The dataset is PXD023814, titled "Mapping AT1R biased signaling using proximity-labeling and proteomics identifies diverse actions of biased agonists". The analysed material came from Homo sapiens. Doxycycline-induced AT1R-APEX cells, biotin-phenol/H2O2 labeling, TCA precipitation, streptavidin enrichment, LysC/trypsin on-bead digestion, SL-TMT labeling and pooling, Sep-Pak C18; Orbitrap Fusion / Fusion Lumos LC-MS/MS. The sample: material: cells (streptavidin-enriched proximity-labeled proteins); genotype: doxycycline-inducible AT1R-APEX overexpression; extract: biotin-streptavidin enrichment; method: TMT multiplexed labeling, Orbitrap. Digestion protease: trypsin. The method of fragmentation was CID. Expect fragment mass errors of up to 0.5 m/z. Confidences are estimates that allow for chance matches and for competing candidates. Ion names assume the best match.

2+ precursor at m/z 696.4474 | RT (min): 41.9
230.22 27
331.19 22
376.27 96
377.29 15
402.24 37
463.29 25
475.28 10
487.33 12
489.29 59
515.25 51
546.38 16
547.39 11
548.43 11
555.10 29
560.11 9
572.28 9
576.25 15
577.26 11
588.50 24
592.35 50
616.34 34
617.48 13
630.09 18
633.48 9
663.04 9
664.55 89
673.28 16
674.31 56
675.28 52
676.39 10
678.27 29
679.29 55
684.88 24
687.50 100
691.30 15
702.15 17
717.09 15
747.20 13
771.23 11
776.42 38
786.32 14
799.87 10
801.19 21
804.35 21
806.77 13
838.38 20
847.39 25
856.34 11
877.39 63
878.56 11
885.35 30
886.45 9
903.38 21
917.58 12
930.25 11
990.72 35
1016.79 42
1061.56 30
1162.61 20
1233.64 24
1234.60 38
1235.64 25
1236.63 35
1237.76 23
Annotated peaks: y(1) +K[TMT6plex] = 376.27, y(2) +L = 489.29, y(3) +V = 588.50, y(5) +TS = 776.42, y(6) +T = 877.39, y(7) +L = 990.72, y(8) +A = 1061.56, b(1) +[TMT6plex]-T = 331.19, b(2) +A = 402.24, b(3) +L = 515.25, b(4) +T = 616.34, b(6) +TS = 804.35, b(7) +V = 903.38, b(8) +L = 1016.79, b(6)-H2O = 786.32, b(7)-H2O = 885.35, a(3) = 487.33, prec-H2O 2+ = 687.50, y(1) 13C = 377.29, b(4) 13C = 617.48, y(6) 13C = 878.56, b(7)-H2O 13C = 886.45
Peptide candidates:
#1 [TMT6plex]-TALTTSVLK[TMT6plex], almost certain, 99%
Explained intensity: 45% | Cleavages seen: 7 of 8 | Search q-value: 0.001 | Protein: CD81 antigen (CD81, P60033) | Residues: 163-171 | Taxon: Homo sapiens | Cleavage: one end was not made by the enzyme | Order taken from the database: T5-S6